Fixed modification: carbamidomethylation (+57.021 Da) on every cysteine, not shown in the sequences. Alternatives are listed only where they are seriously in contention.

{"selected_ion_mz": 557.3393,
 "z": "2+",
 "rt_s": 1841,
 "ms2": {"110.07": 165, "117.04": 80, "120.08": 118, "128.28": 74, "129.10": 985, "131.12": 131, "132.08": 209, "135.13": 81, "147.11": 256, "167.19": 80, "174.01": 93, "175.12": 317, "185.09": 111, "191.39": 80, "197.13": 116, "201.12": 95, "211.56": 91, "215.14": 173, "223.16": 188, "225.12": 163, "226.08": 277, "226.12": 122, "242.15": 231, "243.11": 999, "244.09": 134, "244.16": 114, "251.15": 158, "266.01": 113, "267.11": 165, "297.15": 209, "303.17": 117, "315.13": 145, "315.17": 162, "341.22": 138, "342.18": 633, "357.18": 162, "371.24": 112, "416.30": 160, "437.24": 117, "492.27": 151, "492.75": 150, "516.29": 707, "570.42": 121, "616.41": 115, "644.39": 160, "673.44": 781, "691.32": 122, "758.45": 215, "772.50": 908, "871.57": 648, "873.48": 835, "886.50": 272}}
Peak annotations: y1 at 147.11, y5 at 616.41, y6 at 673.44, y7 at 772.50, y8 at 871.57, b2 at 243.11, b3 at 342.18, y1-H2O at 129.10, b2-NH3 at 226.08
Proposed peptides: {"NQVVGLVTRK": "confident"}
Formula: C48H88N16O14
Calculated monoisotopic mass: 1112.6666 Da
Error: -2.3 ppm
Share of listed intensity explained: 43%
Bonds covered: 5 of 9
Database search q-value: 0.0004
Protein: H(+)/Cl(-) exchange transporter 7 (CLCN7, P51798)
Neutral mass: 1112.664 Da
Order not fixed by the main ion series: N1-Q2, L6-R9

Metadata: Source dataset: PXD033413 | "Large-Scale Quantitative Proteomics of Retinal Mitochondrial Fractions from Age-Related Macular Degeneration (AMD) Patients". Taxonomy: Homo sapiens. Sample conditions: material: retinal pigment epithelium, organelle-enriched fraction; clinical group: early AMD (Minnesota Grading System stage 2). Proteins were cut into peptides with trypsin. The instrument used was Orbitrap Fusion Lumos.